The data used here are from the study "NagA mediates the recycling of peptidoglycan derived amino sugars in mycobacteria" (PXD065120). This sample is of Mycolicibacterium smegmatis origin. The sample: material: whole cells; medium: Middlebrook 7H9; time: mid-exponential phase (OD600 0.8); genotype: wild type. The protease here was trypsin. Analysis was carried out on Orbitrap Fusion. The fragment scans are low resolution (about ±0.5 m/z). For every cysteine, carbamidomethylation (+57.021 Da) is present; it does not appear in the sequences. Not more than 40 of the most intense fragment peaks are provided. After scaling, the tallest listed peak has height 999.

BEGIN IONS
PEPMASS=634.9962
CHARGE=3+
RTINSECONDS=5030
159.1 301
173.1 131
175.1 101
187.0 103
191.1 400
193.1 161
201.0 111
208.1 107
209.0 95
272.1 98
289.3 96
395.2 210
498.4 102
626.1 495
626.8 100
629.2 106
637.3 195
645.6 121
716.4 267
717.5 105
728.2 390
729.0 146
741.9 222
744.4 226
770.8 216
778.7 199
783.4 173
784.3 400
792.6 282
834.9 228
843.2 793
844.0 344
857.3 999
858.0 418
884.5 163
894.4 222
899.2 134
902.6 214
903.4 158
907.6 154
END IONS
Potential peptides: {"LRDLMSWVDRPITETA": "99%"}
Mods: none
Elemental formula: C83H135N23O26S
Calculated mass: 1901.9669 Da
Mass error: -0.1 ppm
Matched intensity: 35%
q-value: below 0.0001
Protein's organism: Mycolicibacterium smegmatis
Measured neutral mass: 1901.967 Da
Fragment ions: 191.1: y2; 498.4: b4; 716.4: b6; 741.9: b12++; 792.6: b13++; 857.3: b14++; 907.6: b15++; 173.1: y2-H2O; 884.5: b7-H2O or y8-H2O; 902.6: y8 or b7; 159.1: Imm-W; 717.5: b6 iso1